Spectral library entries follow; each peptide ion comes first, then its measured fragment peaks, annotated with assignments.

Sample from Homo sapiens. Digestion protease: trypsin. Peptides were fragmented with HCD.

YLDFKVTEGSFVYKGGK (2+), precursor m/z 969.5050
120.081; 12 "imm. F"
129.102; 100 "y(1)-18"
136.075; 40 "imm. Y"
147.112; 7 "y(1)"
235.108; 6 "int(SF)"
249.159; 33 "a(2)"
261.155; 51 "y(3)"
276.170; 25 "int(FK)"
277.153; 23 "b(2)"
292.165; 15 "int(YK)"
371.239; 7 "y(4)-18"
373.186; 5
375.237; 5 "int(FKV)"
389.250; 30 "y(4)"
391.197; 9 "int(DFK)"
392.181; 69 "b(3)"
490.265; 6 "int(DFKV)"
511.254; 19 "a(4)"
539.249; 11 "b(4)"
552.313; 31 "y(5)"
651.382; 8 "y(6)"
667.345; 9 "b(5)"
700.382; 9 "y(13)^2+"
748.400; 14 "b(6)-18"
766.415; 30 "b(6)"
773.916; 19 "y(14)^2+"
798.452; 7 "y(7)"
831.431; 12 "y(15)^2+"
867.454; 7 "b(7)"
885.482; 5 "y(8)"
888.475; 5
906.453; 6
942.502; 26 "y(9)"
960.497; 10 "p-18^2+"
996.504; 6 "b(8)"
1071.545; 11 "y(10)"
1172.594; 54 "y(11)"
1271.662; 39 "y(12)"
1386.692; 6 "b(12)"
1399.757; 11 "y(13)"
Posterior probability: 0.99

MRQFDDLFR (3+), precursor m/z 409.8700
86.097; 53 "imm. L/I"
88.040; 4 "imm. D"
101.072; 4 "imm. Q"
103.055; 6
104.053; 19 "imm. M"
110.072; 24
112.088; 5 "imm. R-17"
120.081; 100 "imm. F"
129.103; 16
130.087; 4
136.076; 8
147.113; 9
158.092; 7 "y(1)-17"
159.093; 5
175.119; 35 "y(1)"
190.098; 6
201.123; 7
202.108; 4
233.166; 4
251.069; 10
251.123; 5
268.143; 8
271.123; 14 "b(2)-17"
272.173; 6
288.149; 15 "b(2)"
305.165; 7 "y(2)-17"
306.164; 4
322.187; 34 "y(2)"
388.215; 5 "a(3)"
391.188; 95
404.245; 5
416.207; 14 "b(3)"
435.274; 19 "y(3)"
535.286; 5
547.263; 7 "int(RQFD)"
550.298; 19 "y(4)"
563.279; 6 "b(4)"
665.325; 8 "y(5)"
678.315; 4
793.327; 9 "b(6)"
Posterior probability: 0.99